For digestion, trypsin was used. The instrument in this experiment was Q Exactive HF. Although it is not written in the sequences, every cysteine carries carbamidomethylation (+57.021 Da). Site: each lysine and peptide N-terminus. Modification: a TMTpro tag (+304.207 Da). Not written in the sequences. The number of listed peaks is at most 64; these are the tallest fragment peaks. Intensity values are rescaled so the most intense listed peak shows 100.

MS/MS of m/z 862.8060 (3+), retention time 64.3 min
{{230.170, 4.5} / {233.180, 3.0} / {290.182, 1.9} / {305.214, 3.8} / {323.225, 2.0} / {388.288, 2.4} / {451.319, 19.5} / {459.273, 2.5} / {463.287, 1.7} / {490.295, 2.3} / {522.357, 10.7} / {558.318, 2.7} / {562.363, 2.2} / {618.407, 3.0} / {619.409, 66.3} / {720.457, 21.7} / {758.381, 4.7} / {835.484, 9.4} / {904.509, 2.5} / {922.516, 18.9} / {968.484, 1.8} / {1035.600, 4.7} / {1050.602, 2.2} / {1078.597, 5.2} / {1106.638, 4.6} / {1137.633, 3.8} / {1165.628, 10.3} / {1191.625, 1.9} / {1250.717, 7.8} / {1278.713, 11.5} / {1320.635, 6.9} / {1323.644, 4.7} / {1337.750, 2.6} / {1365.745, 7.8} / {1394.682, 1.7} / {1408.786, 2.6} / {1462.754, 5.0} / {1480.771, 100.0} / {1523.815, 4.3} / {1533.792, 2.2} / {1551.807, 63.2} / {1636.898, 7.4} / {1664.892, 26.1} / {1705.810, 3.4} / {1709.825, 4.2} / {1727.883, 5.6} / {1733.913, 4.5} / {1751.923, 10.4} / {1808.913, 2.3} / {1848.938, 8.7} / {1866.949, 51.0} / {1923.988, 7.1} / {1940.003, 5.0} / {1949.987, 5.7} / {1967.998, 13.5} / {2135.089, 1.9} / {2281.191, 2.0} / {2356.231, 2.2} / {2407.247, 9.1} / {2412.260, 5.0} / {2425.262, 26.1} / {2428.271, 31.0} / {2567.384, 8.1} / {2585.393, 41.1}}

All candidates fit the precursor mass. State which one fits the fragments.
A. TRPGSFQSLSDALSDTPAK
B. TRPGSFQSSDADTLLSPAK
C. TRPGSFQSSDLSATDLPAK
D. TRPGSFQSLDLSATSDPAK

A - TRPGSFQSLSDALSDTPAK.

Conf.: very high, 99%
Fragment matches: intact tag (305.21), y1 (451.32), y2 (522.36), b2 (562.36), y3 (619.41), y4 (720.46), y5 (835.48), y6-H2O (904.51), y6 (922.52), y7 (1035.60), a7 (1050.60), b7 (1078.60), y8 (1106.64), a8 (1137.63), b8 (1165.63), a9 (1250.72), b9 (1278.71), a10 (1337.75), b10 (1365.75), b11-H2O (1462.75), b11 (1480.77), a12 (1523.82), b12-H2O (1533.79), b12 (1551.81), a13 (1636.90), b13 (1664.89), b14-H2O (1733.91), b14 (1751.92), b15-H2O (1848.94), b15 (1866.95), a16 (1940.00), b16-H2O (1949.99), b16 (1968.00)